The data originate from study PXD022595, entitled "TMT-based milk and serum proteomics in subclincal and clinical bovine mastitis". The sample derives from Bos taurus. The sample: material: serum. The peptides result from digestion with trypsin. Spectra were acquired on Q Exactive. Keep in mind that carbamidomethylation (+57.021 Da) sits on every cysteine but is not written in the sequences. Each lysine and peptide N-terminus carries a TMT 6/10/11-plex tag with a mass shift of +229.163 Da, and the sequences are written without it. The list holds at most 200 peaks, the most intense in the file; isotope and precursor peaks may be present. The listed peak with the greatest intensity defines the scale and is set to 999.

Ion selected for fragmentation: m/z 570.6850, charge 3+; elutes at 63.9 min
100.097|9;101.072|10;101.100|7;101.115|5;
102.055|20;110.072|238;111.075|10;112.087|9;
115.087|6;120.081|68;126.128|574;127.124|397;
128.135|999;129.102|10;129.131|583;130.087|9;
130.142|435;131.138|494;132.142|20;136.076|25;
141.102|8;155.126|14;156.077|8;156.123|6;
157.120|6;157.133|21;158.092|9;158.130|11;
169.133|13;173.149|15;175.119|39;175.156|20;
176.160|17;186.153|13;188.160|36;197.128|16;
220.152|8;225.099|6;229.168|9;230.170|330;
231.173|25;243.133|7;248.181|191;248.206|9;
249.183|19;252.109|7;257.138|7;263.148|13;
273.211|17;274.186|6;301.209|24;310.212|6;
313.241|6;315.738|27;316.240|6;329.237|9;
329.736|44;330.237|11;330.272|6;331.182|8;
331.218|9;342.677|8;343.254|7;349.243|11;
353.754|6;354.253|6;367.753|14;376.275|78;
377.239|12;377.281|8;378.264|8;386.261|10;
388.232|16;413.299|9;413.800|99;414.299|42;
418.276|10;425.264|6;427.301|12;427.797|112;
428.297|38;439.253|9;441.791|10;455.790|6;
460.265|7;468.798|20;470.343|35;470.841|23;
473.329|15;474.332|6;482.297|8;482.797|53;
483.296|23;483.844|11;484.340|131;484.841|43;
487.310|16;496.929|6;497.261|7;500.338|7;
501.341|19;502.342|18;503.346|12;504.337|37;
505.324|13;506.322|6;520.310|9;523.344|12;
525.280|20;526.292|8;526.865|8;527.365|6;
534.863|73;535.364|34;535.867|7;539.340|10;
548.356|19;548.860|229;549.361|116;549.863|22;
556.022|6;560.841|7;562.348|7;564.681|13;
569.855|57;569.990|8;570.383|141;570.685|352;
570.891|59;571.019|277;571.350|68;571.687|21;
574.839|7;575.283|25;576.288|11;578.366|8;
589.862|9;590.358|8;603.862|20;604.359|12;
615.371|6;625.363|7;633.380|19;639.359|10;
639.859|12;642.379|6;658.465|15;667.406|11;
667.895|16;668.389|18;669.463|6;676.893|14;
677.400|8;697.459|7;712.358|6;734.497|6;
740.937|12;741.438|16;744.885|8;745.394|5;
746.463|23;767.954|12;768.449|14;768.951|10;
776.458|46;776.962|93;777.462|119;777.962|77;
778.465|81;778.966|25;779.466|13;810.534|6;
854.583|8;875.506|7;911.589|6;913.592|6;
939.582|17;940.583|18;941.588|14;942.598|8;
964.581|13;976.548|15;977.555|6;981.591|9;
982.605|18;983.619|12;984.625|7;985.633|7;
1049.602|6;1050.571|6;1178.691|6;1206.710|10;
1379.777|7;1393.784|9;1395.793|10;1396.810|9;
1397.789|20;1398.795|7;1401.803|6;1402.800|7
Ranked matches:
- FKTELEQK: 0.90
Mods: only the fixed ones
Elemental formula: C70[13C]12H135N14[15N]3O21
Monoisotopic mass: 1709.0332 Da
Intensity explained: 59%
Bonds covered: 7 of 7
Protein: Complement C3 (LOC528040, E1B805)
Residues: 688-695
Protein's organism: Bos taurus
Measured neutral mass: 1709.033 Da
Residues whose order the peaks leave open: none
Fragment annotation: Imm-Q 101.072, Imm-E 102.055, Imm-F 120.081, reporter 126.128, reporter 127.124, reporter 128.135, reporter 129.131, reporter 130.142, reporter 131.138, reporter 13C 132.142, tag ion 230.170, tag ion 13C 231.173, a1 349.243, b2^2+ 367.753, y1 376.275, b1 377.239, y1 13C 377.281, b3^2+ 418.276, b4^2+ 482.797, b4^2+ 13C 483.296, y2-NH3 487.310, y2 504.337, b5^2+ 539.340, prec-H2O^3+ 564.681, prec^3+ 570.685, prec^3+ 13C 571.019, prec^3+ 13C2 571.350, prec^3+ 13C3 571.687, b6^2+ 603.862, b6^2+ 13C 604.359, y3-H2O 615.371, y3 633.380, y7^2+ 667.406, b7^2+ 667.895, b2 734.497, y4 746.463, y5 875.506, b4 964.581, y6 976.548, y6 13C 977.555, b6 1206.710